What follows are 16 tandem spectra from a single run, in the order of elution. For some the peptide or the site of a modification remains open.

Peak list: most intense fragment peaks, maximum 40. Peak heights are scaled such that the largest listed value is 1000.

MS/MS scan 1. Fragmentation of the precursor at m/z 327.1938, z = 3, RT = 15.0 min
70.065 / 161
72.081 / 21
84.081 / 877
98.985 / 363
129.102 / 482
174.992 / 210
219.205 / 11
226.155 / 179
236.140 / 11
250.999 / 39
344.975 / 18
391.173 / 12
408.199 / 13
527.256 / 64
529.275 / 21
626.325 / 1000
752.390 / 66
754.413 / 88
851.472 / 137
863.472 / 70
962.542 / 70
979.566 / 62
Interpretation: none found

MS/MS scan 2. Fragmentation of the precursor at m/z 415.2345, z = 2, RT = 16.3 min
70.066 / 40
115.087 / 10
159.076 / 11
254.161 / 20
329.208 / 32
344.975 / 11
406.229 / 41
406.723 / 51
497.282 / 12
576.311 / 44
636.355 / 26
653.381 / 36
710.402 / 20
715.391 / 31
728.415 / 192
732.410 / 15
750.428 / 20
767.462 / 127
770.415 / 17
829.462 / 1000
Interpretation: PRSGVRGT, near certain, 98%
Modifications: none
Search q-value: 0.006
Source protein: DNA replication licensing factor MCM4 (MCM4, P33991)
Location: 103-110
Order not fixed by the main ion series: S3-V5
Explained peaks:
70.066 / 40 = P immonium
115.087 / 10 = ?
159.076 / 11 = y2-H2O
254.161 / 20 = b2
329.208 / 32 = ?
344.975 / 11 = ?
406.229 / 41 = precursor-H2O^2
406.723 / 51 = precursor-NH3^2
497.282 / 12 = b5
576.311 / 44 = y6
636.355 / 26 = b6-NH3
653.381 / 36 = b6
710.402 / 20 = b7
715.391 / 31 = y7-NH3
728.415 / 192 = ?
732.410 / 15 = y7
750.428 / 20 = ?
767.462 / 127 = ?
770.415 / 17 = ?
829.462 / 1000 = precursor

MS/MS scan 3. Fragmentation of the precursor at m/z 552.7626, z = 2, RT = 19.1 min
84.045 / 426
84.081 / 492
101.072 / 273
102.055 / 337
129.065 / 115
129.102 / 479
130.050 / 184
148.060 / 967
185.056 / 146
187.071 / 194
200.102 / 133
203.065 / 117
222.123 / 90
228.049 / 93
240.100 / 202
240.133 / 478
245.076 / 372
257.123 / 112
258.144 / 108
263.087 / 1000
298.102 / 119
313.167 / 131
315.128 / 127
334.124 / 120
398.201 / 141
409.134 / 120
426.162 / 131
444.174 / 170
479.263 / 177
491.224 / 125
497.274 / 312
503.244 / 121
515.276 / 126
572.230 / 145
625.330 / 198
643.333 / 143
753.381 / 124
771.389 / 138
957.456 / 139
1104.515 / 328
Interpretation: EKGTVQQADE, near certain, 99%
Modifications: none
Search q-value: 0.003
Source protein: Large ribosomal subunit protein uL6 (RPL9, P32969)
Location: 183-192
Order not fixed by the main ion series: E1-K2, G3-V5
Explained peaks:
84.045 / 426 = E-H2O immonium
84.081 / 492 = K-NH3 immonium
101.072 / 273 = Q immonium
102.055 / 337 = a1
129.065 / 115 = ?
129.102 / 479 = ?
130.050 / 184 = y1-H2O
148.060 / 967 = y1
185.056 / 146 = ?
187.071 / 194 = AD internal
200.102 / 133 = QA internal
203.065 / 117 = ?
222.123 / 90 = ?
228.049 / 93 = ?
240.100 / 202 = ?
240.133 / 478 = b2-H2O
245.076 / 372 = y2-H2O
257.123 / 112 = QQ internal
258.144 / 108 = b2
263.087 / 1000 = y2
298.102 / 119 = ?
313.167 / 131 = b6-H2O^2
315.128 / 127 = QAD internal
334.124 / 120 = y3
398.201 / 141 = b4-H2O
409.134 / 120 = ?
426.162 / 131 = ?
444.174 / 170 = y4-H2O
479.263 / 177 = ?
491.224 / 125 = ?
497.274 / 312 = b5-H2O
503.244 / 121 = ?
515.276 / 126 = b5
572.230 / 145 = y5-H2O
625.330 / 198 = b6-H2O
643.333 / 143 = b6
753.381 / 124 = b7-H2O
771.389 / 138 = b7
957.456 / 139 = b9
1104.515 / 328 = precursor

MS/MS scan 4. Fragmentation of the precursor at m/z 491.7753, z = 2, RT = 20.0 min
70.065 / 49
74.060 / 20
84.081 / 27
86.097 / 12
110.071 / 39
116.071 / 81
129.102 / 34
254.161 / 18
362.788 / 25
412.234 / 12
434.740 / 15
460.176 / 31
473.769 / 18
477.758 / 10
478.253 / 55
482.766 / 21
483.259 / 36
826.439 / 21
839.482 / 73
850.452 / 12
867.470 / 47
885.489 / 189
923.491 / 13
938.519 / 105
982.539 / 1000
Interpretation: unknown

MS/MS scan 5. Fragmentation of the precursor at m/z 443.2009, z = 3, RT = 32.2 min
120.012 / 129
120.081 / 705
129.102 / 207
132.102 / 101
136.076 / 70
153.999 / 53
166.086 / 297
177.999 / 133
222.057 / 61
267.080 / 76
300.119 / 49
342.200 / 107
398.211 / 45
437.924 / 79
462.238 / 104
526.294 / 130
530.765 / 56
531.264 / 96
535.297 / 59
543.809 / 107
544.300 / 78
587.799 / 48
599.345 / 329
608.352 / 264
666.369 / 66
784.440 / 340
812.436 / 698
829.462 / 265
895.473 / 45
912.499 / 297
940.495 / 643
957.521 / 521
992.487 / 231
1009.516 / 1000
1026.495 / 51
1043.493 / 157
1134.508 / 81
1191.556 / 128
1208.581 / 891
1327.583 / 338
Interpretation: unidentified

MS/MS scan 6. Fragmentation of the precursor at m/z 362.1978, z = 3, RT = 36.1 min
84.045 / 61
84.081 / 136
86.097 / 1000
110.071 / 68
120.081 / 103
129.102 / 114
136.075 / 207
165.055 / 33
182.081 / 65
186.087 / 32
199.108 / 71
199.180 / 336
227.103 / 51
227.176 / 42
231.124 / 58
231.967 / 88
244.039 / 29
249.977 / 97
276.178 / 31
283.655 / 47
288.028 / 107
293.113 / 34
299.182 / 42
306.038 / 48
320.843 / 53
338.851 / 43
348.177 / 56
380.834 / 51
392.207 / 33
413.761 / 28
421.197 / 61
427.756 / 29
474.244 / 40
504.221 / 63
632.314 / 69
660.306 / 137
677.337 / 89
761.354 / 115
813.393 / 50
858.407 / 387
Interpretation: LLPEKHGQY, very likely, 95%
Modifications: none
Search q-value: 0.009
Source protein: Rab3 GTPase-activating protein non-catalytic subunit (RAB3GAP2, Q9H2M9)
Location: 1367-1375
Order not fixed by the main ion series: H6-Q8
Explained peaks:
84.045 / 61 = E-H2O immonium
84.081 / 136 = K-NH3 immonium
86.097 / 1000 = L/I immonium
110.071 / 68 = H immonium
120.081 / 103 = ?
129.102 / 114 = ?
136.075 / 207 = Y immonium
165.055 / 33 = ?
182.081 / 65 = y1
186.087 / 32 = GQ internal
199.108 / 71 = PE-CO internal
199.180 / 336 = a2
227.103 / 51 = PE internal
227.176 / 42 = b2
231.124 / 58 = ?
231.967 / 88 = ?
244.039 / 29 = ?
249.977 / 97 = ?
276.178 / 31 = ?
283.655 / 47 = ?
288.028 / 107 = ?
293.113 / 34 = y2-NH3
299.182 / 42 = ?
306.038 / 48 = ?
320.843 / 53 = ?
338.851 / 43 = ?
348.177 / 56 = ?
380.834 / 51 = ?
392.207 / 33 = ?
413.761 / 28 = ?
421.197 / 61 = y7-NH3^2
427.756 / 29 = ?
474.244 / 40 = ?
504.221 / 63 = y4
632.314 / 69 = y5
660.306 / 137 = ?
677.337 / 89 = PEKHGQ internal
761.354 / 115 = y6
813.393 / 50 = ?
858.407 / 387 = y7

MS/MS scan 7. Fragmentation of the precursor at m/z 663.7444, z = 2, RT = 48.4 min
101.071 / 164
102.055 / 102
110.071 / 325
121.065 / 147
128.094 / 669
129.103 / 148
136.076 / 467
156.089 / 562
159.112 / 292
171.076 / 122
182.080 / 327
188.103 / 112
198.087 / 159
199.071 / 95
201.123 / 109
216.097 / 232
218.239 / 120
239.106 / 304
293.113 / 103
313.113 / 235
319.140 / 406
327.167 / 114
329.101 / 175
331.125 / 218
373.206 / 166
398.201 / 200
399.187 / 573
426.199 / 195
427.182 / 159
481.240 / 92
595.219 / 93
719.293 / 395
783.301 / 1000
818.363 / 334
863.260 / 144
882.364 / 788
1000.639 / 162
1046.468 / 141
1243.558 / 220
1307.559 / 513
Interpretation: no peptide assigned

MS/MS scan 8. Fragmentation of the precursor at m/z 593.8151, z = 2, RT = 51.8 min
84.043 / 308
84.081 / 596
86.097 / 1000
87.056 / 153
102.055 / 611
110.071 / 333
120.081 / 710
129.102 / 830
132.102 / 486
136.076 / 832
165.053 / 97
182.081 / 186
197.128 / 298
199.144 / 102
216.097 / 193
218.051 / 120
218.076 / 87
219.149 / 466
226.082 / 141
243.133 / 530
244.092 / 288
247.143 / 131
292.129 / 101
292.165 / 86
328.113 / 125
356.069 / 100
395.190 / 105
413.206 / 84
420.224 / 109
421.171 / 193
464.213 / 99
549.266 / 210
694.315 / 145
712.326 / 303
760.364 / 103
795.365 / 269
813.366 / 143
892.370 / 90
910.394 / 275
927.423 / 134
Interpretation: no confident match

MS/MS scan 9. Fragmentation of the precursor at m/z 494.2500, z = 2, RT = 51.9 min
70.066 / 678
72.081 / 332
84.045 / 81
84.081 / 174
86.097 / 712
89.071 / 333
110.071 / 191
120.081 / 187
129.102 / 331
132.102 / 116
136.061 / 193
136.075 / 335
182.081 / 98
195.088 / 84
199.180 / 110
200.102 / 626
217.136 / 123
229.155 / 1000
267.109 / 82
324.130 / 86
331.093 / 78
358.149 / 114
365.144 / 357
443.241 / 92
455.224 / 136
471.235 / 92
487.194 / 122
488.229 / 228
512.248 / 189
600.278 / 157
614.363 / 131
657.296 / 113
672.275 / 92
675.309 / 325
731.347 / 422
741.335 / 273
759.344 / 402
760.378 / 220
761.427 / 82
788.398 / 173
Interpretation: AQIYGHEGL, very likely, 95%
Modifications: none
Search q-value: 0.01
Source protein: Mitochondrial basic amino acids transporter (SLC25A29, Q8N8R3)
Location: 139-147
Order not fixed by the main ion series: A1-Q2, H6-G8
Explained peaks:
70.066 / 678 = ?
72.081 / 332 = ?
84.045 / 81 = E-H2O immonium
84.081 / 174 = ?
86.097 / 712 = L/I immonium
89.071 / 333 = ?
110.071 / 191 = H immonium
120.081 / 187 = ?
129.102 / 331 = ?
132.102 / 116 = y1
136.061 / 193 = ?
136.075 / 335 = Y immonium
182.081 / 98 = ?
195.088 / 84 = ?
199.180 / 110 = ?
200.102 / 626 = b2
217.136 / 123 = ?
229.155 / 1000 = ?
267.109 / 82 = ?
324.130 / 86 = GHE internal
331.093 / 78 = ?
358.149 / 114 = YGH internal
365.144 / 357 = ?
443.241 / 92 = ?
455.224 / 136 = y4
471.235 / 92 = IYGH internal
487.194 / 122 = YGHE internal
488.229 / 228 = ?
512.248 / 189 = y5
600.278 / 157 = ?
614.363 / 131 = ?
657.296 / 113 = y6-H2O
672.275 / 92 = ?
675.309 / 325 = y6
731.347 / 422 = ?
741.335 / 273 = ?
759.344 / 402 = ?
760.378 / 220 = ?
761.427 / 82 = ?
788.398 / 173 = y7

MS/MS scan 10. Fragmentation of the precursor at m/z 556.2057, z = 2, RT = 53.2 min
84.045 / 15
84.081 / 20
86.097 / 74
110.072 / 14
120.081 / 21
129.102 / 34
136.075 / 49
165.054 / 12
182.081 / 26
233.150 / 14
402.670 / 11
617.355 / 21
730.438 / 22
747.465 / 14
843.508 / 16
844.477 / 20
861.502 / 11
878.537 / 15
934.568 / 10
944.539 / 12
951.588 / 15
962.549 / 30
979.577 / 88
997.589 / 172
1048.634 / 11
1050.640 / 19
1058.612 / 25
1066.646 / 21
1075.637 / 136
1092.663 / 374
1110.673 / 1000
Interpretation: unidentified

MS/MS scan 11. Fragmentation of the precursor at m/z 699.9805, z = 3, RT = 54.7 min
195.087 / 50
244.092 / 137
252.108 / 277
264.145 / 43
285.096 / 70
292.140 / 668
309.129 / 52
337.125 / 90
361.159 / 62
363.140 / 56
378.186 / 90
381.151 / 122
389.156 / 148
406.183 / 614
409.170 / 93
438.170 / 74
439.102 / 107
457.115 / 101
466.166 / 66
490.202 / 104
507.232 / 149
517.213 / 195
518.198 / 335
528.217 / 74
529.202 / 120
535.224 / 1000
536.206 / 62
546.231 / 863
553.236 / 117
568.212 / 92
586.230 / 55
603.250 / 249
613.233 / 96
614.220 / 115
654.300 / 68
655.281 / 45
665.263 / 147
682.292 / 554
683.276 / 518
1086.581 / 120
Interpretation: unknown

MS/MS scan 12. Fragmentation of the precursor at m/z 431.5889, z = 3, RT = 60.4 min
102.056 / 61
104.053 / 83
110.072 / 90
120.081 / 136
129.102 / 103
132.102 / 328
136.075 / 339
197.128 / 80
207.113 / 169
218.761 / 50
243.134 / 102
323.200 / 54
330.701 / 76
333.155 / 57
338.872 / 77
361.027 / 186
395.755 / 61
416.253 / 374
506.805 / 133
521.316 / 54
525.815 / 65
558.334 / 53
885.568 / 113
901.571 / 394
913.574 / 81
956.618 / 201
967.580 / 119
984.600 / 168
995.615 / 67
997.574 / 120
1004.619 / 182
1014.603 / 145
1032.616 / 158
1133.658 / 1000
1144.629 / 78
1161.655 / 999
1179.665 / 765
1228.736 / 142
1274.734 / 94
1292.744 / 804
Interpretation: AYLRRIKMEL, very likely, 85%
Modifications: none
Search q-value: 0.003
Source protein: Rho guanine nucleotide exchange factor 2 (ARHGEF2, Q92974)
Location: 588-597
Order not fixed by the main ion series: A1-R5, I6-K7
Explained peaks:
102.056 / 61 = E immonium
104.053 / 83 = M immonium
110.072 / 90 = ?
120.081 / 136 = ?
129.102 / 103 = ?
132.102 / 328 = y1
136.075 / 339 = Y immonium
197.128 / 80 = ?
207.113 / 169 = a2
218.761 / 50 = ?
243.134 / 102 = y2-H2O
323.200 / 54 = ?
330.701 / 76 = b5^2
333.155 / 57 = ?
338.872 / 77 = ?
361.027 / 186 = ?
395.755 / 61 = ?
416.253 / 374 = ?
506.805 / 133 = ?
521.316 / 54 = y8-NH3^2
525.815 / 65 = ?
558.334 / 53 = ?
885.568 / 113 = ?
901.571 / 394 = b7
913.574 / 81 = ?
956.618 / 201 = ?
967.580 / 119 = ?
984.600 / 168 = ?
995.615 / 67 = ?
997.574 / 120 = ?
1004.619 / 182 = a8
1014.603 / 145 = b8-H2O
1032.616 / 158 = b8
1133.658 / 1000 = a9
1144.629 / 78 = b9-NH3
1161.655 / 999 = b9
1179.665 / 765 = ?
1228.736 / 142 = ?
1274.734 / 94 = ?
1292.744 / 804 = precursor

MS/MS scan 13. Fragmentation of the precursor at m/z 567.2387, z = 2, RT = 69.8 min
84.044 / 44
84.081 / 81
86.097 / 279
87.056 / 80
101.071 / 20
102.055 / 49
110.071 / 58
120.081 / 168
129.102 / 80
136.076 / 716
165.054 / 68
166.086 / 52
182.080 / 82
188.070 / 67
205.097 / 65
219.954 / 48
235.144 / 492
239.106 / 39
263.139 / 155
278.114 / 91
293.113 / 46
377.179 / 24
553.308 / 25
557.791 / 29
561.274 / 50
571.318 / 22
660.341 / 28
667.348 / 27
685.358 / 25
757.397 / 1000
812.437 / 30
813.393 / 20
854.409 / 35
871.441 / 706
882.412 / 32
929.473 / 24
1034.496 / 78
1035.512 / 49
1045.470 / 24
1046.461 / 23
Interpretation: no confident match

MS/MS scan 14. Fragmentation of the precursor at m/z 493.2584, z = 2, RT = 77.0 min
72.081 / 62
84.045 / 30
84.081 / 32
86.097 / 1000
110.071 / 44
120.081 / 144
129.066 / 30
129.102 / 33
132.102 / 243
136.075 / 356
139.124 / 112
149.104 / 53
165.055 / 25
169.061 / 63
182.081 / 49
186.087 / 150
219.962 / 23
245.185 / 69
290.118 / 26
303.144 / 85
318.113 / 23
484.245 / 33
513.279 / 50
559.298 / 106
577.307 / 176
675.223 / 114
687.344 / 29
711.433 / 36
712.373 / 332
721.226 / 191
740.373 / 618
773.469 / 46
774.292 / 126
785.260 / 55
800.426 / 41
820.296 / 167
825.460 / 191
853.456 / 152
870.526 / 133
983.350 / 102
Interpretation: GQLSSPLHF, likely, 80%
Explained peaks:
72.081 / 62 = ?
84.045 / 30 = Q-NH3 immonium
84.081 / 32 = ?
86.097 / 1000 = L/I immonium
110.071 / 44 = H immonium
120.081 / 144 = F immonium
129.066 / 30 = ?
129.102 / 33 = ?
132.102 / 243 = ?
136.075 / 356 = ?
139.124 / 112 = ?
149.104 / 53 = ?
165.055 / 25 = ?
169.061 / 63 = b2-NH3
182.081 / 49 = ?
186.087 / 150 = b2
219.962 / 23 = ?
245.185 / 69 = ?
290.118 / 26 = ?
303.144 / 85 = y2
318.113 / 23 = ?
484.245 / 33 = precursor-H2O^2
513.279 / 50 = y4
559.298 / 106 = ?
577.307 / 176 = ?
675.223 / 114 = ?
687.344 / 29 = y6
711.433 / 36 = ?
712.373 / 332 = ?
721.226 / 191 = ?
740.373 / 618 = ?
773.469 / 46 = ?
774.292 / 126 = ?
785.260 / 55 = ?
800.426 / 41 = y7
820.296 / 167 = ?
825.460 / 191 = ?
853.456 / 152 = ?
870.526 / 133 = ?
983.350 / 102 = ?

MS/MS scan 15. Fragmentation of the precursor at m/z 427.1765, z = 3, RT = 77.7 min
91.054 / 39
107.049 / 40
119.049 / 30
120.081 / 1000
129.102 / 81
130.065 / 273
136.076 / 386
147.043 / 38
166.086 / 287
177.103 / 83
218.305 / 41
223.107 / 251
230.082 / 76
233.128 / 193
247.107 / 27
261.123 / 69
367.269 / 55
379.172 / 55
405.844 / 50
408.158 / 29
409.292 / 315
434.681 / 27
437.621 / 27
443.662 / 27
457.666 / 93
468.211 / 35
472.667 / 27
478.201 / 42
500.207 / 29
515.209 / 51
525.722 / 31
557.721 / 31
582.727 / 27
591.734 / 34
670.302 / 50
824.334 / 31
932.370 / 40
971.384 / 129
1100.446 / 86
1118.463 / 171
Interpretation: no reliable match

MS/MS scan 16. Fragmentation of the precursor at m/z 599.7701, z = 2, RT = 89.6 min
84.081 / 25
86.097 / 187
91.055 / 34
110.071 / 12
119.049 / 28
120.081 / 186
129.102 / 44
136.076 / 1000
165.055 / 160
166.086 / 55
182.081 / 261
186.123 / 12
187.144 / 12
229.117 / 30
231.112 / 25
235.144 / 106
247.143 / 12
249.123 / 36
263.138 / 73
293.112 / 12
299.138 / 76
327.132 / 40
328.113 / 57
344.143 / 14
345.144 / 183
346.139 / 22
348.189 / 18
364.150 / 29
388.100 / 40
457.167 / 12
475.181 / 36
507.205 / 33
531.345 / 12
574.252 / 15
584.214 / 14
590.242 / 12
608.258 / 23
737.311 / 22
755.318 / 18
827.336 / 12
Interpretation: YVEDTFVYY, near certain, 98%
Modifications: none
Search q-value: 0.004
Source protein: Intermembrane lipid transfer protein VPS13B (VPS13B, Q7Z7G8)
Location: 3532-3540
Order not fixed by the main ion series: Y1-V2, E3-D4
Explained peaks:
84.081 / 25 = ?
86.097 / 187 = ?
91.055 / 34 = ?
110.071 / 12 = ?
119.049 / 28 = ?
120.081 / 186 = F immonium
129.102 / 44 = ?
136.076 / 1000 = Y immonium
165.055 / 160 = ?
166.086 / 55 = ?
182.081 / 261 = y1
186.123 / 12 = ?
187.144 / 12 = ?
229.117 / 30 = VE internal
231.112 / 25 = TF-H2O internal
235.144 / 106 = a2
247.143 / 12 = FV internal
249.123 / 36 = TF internal
263.138 / 73 = b2
293.112 / 12 = ?
299.138 / 76 = ?
327.132 / 40 = y2-H2O
328.113 / 57 = ?
344.143 / 14 = VED internal
345.144 / 183 = y2
346.139 / 22 = DTF-H2O internal
348.189 / 18 = TFV internal
364.150 / 29 = DTF internal
388.100 / 40 = ?
457.167 / 12 = ?
475.181 / 36 = ?
507.205 / 33 = b4
531.345 / 12 = ?
574.252 / 15 = ?
584.214 / 14 = ?
590.242 / 12 = b5-H2O
608.258 / 23 = b5
737.311 / 22 = b6-H2O
755.318 / 18 = b6
827.336 / 12 = ?

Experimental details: Source organism: Homo sapiens. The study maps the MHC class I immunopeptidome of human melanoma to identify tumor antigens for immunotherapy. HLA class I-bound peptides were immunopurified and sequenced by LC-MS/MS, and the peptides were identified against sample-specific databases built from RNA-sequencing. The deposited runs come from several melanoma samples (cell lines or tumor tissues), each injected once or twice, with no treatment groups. Sample conditions: extract: MHC class I immunoprecipitated peptides. The analysis was done without digesting the sample with a protease. Source instrument: orbitrap.